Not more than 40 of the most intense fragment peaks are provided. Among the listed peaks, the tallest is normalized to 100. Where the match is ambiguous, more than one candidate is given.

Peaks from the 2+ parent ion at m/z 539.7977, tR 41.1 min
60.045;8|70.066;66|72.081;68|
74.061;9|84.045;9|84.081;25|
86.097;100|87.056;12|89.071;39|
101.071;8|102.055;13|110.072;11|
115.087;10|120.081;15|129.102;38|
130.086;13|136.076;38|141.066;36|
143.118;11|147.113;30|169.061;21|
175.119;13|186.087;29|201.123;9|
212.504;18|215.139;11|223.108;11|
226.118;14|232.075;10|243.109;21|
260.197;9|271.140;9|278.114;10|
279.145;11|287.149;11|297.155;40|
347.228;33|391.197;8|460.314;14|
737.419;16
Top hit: ANGVNYISLK
P(correct): 99%
Lower-ranked matches: none found
PTMs: none
Theoretical neutral mass: 1077.5819 Da
Precursor error: -0.9 ppm
Intensity explained: 58%
Protein match: Arabinogalactan endo-beta-1,4-galactanase (R53137_KAKDMLNK_00482, A0ABN9YN89)
Residues: 245-254
Fragment annotation:
60.045;8 imm. S|70.066;66 unassigned|72.081;68 imm. V|
74.061;9 unassigned|84.045;9 unassigned|84.081;25 imm. K-17|
86.097;100 imm. L/I|87.056;12 imm. N|89.071;39 unassigned|
101.071;8 unassigned|102.055;13 unassigned|110.072;11 unassigned|
115.087;10 unassigned|120.081;15 unassigned|129.102;38 y(1)-18|
130.086;13 y(1)-17|136.076;38 imm. Y|141.066;36 unassigned|
143.118;11 unassigned|147.113;30 y(1)|169.061;21 b(2)-17|
175.119;13 unassigned|186.087;29 b(2)|201.123;9 int(IS)|
212.504;18 unassigned|215.139;11 unassigned|223.108;11 unassigned|
226.118;14 unassigned|232.075;10 unassigned|243.109;21 b(3)|
260.197;9 y(2)|271.140;9 int(NGV)|278.114;10 int(NY)|
279.145;11 unassigned|287.149;11 unassigned|297.155;40 unassigned|
347.228;33 y(3)|391.197;8 int(NYI)|460.314;14 y(4)|
737.419;16 y(6)

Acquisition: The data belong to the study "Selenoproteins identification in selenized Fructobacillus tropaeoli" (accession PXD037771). Source species: Fructobacillus tropaeoli. Sample conditions: strain: CRL 2034; material: cell-free extract; medium: MRSf; time: 24 h growth; extract: size-exclusion chromatography selenium peak fraction, trypsin digest. The digesting enzyme was trypsin. Spectra were acquired by HCD fragmentation; the instrument was Q Exactive HF.